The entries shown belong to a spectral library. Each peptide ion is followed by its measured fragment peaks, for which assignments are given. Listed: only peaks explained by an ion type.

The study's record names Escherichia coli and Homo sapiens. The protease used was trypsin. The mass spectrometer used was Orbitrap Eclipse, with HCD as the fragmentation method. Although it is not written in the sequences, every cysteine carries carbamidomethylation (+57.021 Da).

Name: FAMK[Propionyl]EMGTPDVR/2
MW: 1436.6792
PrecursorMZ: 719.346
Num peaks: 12
120.081 27 Imm-F
175.119 29 y1
191.118 22 a2
219.113 33 b2
274.188 100 y2
445.212 23 internal-MK[Propionyl]E
486.268 33 y4
587.314 17 y5
644.337 50 y6
775.378 71 y7
904.421 87 y8
1088.542 35 y9
Probability: 90%

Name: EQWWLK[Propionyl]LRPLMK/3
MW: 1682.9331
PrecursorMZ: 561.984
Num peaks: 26
102.055 10 a1
129.102 32 y1-H2O
130.086 17 y1-NH3
147.113 32 y1
159.092 100 Imm-W
211.144 7 internal-PL
240.098 40 b2-H2O
241.082 8 b2-NH3
258.108 22 b2
278.153 9 y2
345.171 13 internal-WW-CO
373.166 12 internal-WW
426.177 13 b3-H2O
471.302 45 y7^2
484.291 8 internal-WLK[Propionyl]
488.290 13 y4
527.844 88 y8^2
612.369 11 y9-NH3^2
620.883 89 y9^2
644.389 14 y5
705.409 11 y10-NH3^2
713.922 41 y10^2
757.474 32 y6
769.439 11 y11-NH3^2
941.594 35 y7
1054.676 37 y8
Probability: 90%